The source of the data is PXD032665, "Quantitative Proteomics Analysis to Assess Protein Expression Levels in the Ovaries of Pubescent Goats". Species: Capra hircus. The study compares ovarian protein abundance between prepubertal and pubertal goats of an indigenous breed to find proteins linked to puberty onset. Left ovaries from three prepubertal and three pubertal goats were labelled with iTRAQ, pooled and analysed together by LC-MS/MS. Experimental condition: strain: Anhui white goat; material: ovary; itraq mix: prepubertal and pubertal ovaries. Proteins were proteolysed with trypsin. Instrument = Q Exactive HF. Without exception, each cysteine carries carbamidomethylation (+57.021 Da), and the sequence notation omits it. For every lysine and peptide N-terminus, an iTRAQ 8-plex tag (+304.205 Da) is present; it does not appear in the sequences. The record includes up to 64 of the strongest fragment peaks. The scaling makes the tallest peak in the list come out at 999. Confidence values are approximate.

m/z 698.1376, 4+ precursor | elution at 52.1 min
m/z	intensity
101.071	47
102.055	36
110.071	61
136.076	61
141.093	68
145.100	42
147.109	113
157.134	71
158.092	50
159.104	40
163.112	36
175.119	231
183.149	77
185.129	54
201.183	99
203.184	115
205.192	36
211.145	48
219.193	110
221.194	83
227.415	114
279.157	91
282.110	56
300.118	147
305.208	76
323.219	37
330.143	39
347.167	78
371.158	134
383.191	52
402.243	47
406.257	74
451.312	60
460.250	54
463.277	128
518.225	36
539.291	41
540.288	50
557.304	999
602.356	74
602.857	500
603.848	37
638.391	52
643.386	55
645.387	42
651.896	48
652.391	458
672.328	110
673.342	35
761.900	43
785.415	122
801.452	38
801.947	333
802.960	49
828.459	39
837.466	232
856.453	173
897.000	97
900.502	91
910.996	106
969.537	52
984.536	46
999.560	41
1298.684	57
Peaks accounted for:
175.119: y1
347.167: y3
460.250: y4
557.304: y5
279.157: y5^2
672.328: y6
785.415: y7
856.453: y8
969.537: y9
406.257: b1
463.277: b2
602.857: b6^2
652.391: b7^2
801.947: b10^2
837.466: b11^2
910.996: b12^2
158.092: y1-NH3
330.143: y3-NH3
539.291: y5-H2O
540.288: y5-NH3
643.386: b7-H2O^2
828.459: b11-H2O^2
157.134: internal IA-CO
183.149: internal PL-CO
185.129: internal IA
211.145: internal PL
282.110: internal PSD-H2O
300.118: internal PSD
383.191: internal DPLG
518.225: internal PSDAF
645.387: internal PKD
Interpretation: TGPPKDVPSDAFIALDPLGDR
Match confidence: 0.99
Molecular formula: C111[13C]14H201N31[15N]2O38
Calculated mass: 2788.5221 Da
Error: -0.3 ppm
Cleavages seen: 14 of 20
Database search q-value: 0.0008